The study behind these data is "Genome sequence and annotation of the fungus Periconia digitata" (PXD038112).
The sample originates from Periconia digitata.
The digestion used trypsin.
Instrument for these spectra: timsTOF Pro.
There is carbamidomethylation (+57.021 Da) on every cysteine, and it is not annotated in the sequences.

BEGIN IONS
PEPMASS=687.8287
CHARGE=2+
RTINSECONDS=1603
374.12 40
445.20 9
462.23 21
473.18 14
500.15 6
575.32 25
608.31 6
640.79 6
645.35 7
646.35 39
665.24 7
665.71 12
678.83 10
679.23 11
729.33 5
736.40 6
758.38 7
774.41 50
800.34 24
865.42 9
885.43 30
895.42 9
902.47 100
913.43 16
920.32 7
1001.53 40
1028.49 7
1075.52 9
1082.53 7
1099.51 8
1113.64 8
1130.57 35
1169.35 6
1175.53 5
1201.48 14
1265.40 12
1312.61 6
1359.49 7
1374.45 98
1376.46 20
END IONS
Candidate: DEEVQQALWEK, 0.99
PTMs: none; Formula: C60H91N15O22; Mass error: -2.5 ppm; Explained intensity: 62%; Backbone bonds with an ion: 8 of 10; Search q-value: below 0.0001
Assignments: 902.47 [y7], 774.41 [y6], 1001.53 [y8], 374.12 [b3], 646.35 [y5], 1130.57 [y9], 885.43 [y7-NH3], 575.32 [y4], 800.34 [b7], 462.23 [y3], 913.43 [b8], 473.18 [b4], 678.83 [prec-H2O++], 895.42 [b8-H2O], 445.20 [y3-NH3], 1099.51 [b9]